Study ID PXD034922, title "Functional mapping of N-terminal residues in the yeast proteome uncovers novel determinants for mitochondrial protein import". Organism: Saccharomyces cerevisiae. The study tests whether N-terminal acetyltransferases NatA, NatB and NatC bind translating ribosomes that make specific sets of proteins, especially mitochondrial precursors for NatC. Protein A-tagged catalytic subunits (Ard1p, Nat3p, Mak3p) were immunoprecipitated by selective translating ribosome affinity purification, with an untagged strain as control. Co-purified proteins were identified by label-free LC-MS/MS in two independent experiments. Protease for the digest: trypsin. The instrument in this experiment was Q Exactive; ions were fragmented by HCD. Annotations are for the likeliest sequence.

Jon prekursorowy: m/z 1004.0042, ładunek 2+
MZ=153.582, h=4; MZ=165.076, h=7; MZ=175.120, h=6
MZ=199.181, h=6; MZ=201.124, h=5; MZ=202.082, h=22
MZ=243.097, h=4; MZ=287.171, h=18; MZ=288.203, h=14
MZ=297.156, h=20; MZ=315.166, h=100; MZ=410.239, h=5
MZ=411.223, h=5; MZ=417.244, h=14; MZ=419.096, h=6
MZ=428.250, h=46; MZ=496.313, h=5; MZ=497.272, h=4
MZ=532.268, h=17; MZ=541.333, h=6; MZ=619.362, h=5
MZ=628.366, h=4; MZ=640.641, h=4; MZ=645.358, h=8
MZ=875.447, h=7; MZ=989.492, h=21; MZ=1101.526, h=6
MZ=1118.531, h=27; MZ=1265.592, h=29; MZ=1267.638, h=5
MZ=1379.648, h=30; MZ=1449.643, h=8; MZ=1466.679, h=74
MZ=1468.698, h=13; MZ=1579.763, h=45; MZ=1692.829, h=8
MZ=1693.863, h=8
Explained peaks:
mz,ion
175.120,y1
201.124,SL internal
202.082,b2
287.171,a3
288.203,y2
297.156,b3-H2O
315.166,b3
410.239,b4-H2O
411.223,b4-NH3
417.244,y3
428.250,b4
532.268,y4
541.333,b5
628.366,b6
645.358,y5
875.447,y7
989.492,y8
1118.531,y9
1265.592,y10
1379.648,y11
1449.643,y12-NH3
1466.679,y12
1579.763,y13
1692.829,y14
Top candidate: NSLLLSNFENTEIDEIR
Confidence: secure
Molecular formula: C86H139N23O32 | Monoisotopic mass: 2005.9956 Da | Intensity explained: 87% | Cleavages seen: 14 of 16 | Taxon: Saccharomyces cerevisiae | Observed mass: 2005.994 Da | Residues the ladder does not order: N1-S2, T11-E12